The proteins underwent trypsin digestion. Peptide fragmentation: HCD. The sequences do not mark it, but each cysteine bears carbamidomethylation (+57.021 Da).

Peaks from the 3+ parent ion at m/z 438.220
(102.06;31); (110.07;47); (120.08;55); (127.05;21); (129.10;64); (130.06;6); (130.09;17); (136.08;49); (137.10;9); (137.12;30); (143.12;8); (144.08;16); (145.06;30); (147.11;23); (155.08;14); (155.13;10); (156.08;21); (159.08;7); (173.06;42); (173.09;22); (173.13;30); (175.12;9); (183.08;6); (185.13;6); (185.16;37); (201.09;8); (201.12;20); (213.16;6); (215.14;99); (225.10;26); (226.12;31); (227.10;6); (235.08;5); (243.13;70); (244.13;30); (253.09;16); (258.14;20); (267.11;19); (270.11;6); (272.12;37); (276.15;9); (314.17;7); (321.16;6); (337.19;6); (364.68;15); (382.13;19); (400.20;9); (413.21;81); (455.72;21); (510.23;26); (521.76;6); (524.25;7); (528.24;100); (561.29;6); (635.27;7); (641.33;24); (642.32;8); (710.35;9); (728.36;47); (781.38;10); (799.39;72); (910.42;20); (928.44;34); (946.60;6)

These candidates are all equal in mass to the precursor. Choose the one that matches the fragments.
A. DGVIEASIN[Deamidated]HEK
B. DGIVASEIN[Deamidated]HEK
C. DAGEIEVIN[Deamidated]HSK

Chosen: A (DGVIEASIN[Deamidated]HEK).

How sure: confident
Labelled peaks: y4 (528.24); internal-IE-CO (215.14); y3 (413.21); y7 (799.39); internal-IE (243.13); y1-H2O (129.10); y6 (728.36); imm(H) (110.07); b2 (173.06); b3 (272.12); internal-VI-CO (185.16); y8 (928.44); imm(E) (102.06); a2 (145.06); a3 (244.13); internal-SI-CO (173.13); y4-H2O (510.23); internal-N[Deamidated]H-CO (225.10); y5 (641.33); y1 (147.11); internal-EA-CO (173.09); y8-H2O(2+) (455.72); y8-H2O (910.42); internal-SI (201.12); y2-H2O (258.14); internal-N[Deamidated]HE (382.13); internal-HE (267.11); y1-NH3 (130.09); internal-N[Deamidated]H (253.09); y6(2+) (364.68); y7-H2O (781.38); y2 (276.15); y6-H2O (710.35); y7(2+) (400.20); internal-EA (201.09); internal-AS (159.08); internal-IEA (314.17); y5(2+) (321.16); internal-VI (213.16); internal-EA-H2O (183.08)